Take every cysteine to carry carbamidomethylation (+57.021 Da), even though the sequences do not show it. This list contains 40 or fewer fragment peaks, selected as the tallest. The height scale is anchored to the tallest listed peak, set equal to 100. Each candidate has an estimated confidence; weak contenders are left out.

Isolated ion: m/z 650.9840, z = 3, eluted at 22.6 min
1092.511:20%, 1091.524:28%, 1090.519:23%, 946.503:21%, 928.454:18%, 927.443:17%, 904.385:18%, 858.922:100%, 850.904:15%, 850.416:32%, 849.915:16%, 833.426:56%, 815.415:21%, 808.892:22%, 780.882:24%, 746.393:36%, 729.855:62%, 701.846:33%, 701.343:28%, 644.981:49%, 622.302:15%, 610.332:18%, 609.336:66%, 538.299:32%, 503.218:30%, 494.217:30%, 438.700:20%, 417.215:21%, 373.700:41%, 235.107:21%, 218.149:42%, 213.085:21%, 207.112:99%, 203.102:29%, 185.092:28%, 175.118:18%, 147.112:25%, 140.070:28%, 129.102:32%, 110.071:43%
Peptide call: SFSSDRSHTLSHASYLR, very strong, 99%
Mods: none
Chemical formula: C83H127N27O28
Theoretical neutral mass: 1949.9344 Da
Precursor error: -2.2 ppm
Bond coverage: 9 of 16
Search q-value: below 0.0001
Neutral mass: 1949.930 Da
Residues whose order the peaks leave open: S1-F2, S4-H8, S14-L16
Assignments: 110.071 [imm H]; 175.118 [y1]; 207.112 [a2]; 235.107 [b2]; 373.700 [y6++]; 417.215 [y7++]; 494.217 [b9-H2O++]; 503.218 [b9++]; 538.299 [y4]; 609.336 [y5]; 644.981 [prec-H2O+++]; 746.393 [y6]; 815.415 [y14++]; 833.426 [y7]; 849.915 [y15-H2O++]; 850.416 [y15-NH3++]; 858.922 [y15++]; 904.385 [b8]; 946.503 [y8]

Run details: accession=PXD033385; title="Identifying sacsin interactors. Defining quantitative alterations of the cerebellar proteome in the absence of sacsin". The study covers Homo sapiens and Mus musculus. Experimental condition: strain: C57BL/6; material: cerebellum; genotype: wild type; extract: whole tissue lysate (8 M urea); method: Orbitrap Exploris 480. Proteins were subjected to digestion with trypsin. MS2 fragmentation method: HCD.